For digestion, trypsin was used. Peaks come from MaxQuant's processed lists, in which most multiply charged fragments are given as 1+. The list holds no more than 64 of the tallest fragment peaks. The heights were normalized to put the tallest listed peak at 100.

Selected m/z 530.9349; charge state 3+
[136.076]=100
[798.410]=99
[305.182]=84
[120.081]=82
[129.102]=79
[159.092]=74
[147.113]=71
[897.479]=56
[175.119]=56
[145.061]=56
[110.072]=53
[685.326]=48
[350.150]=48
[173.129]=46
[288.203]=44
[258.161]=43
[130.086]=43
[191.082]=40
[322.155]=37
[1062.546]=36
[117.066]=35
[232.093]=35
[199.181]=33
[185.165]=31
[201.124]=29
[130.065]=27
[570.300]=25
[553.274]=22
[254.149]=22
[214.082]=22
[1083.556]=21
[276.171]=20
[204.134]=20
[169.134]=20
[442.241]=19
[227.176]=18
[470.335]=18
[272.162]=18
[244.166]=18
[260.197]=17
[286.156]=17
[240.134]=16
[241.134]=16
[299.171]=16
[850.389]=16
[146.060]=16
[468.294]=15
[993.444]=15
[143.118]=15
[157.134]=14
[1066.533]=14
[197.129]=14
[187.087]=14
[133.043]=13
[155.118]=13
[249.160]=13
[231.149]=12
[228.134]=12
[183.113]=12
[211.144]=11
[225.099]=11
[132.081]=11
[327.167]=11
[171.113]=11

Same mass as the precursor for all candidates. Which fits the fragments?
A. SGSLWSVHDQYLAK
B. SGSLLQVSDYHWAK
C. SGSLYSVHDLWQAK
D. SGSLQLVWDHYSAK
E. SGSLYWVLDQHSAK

E, that is, SGSLYWVLDQHSAK.

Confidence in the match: firm
Peak labels: Y immonium at 136.076, y7 at 798.410, y3 at 305.182, y1-H2O at 129.102, W immonium at 159.092, y1 at 147.113, y8 at 897.479, b2 at 145.061, H immonium at 110.072, y6 at 685.326, internal YW at 350.150, internal WV-CO at 258.161, y1-NH3 at 130.086, internal YW-CO at 322.155, a2 at 117.066, b3 at 232.093, y2-NH3 at 201.124, y5 at 570.300, y5-NH3 at 553.274, b3-H2O at 214.082, y9 at 1083.556, y4 at 442.241, internal WV at 286.156, y9-NH3 at 1066.533, internal HS at 225.099, b4-H2O at 327.167